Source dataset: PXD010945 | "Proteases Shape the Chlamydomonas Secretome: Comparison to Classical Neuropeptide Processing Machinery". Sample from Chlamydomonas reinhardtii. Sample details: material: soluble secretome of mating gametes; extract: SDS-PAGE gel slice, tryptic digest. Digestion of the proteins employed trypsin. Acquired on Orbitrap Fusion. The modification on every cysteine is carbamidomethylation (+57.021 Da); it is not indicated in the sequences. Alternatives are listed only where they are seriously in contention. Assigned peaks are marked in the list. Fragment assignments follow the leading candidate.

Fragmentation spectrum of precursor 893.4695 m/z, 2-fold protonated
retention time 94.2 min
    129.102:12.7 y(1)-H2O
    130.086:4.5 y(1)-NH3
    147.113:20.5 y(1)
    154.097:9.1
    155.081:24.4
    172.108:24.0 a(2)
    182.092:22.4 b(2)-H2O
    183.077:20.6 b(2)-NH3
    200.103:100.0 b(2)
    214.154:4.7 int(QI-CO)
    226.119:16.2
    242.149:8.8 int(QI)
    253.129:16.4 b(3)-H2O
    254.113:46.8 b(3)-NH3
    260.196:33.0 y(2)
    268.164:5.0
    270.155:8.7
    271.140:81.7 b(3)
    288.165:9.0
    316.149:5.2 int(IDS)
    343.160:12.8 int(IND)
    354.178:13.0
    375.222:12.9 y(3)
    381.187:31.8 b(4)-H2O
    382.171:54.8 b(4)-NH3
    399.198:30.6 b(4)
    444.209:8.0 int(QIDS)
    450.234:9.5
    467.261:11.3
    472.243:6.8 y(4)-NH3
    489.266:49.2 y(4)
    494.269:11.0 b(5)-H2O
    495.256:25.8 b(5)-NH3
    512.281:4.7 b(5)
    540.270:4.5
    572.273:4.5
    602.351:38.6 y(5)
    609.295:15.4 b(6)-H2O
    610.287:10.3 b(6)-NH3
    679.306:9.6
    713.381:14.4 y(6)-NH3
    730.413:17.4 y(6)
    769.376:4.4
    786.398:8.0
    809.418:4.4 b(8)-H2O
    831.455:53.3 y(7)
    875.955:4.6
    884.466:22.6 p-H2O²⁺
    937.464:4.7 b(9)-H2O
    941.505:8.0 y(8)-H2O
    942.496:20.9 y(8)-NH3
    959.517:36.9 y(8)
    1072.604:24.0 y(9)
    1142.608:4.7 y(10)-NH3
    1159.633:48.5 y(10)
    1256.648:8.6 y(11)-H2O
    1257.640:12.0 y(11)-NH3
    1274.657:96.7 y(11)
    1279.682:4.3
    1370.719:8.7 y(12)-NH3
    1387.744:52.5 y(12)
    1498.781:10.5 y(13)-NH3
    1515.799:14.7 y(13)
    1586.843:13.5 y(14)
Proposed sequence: QAAQIDSLQTQINDLK (99%)
Modified residues: none | Mass error: -1.3 ppm | Intensity explained: 89% | Cleavages seen: 14 of 15 | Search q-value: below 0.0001 | Protein's organism: Chlamydomonas reinhardtii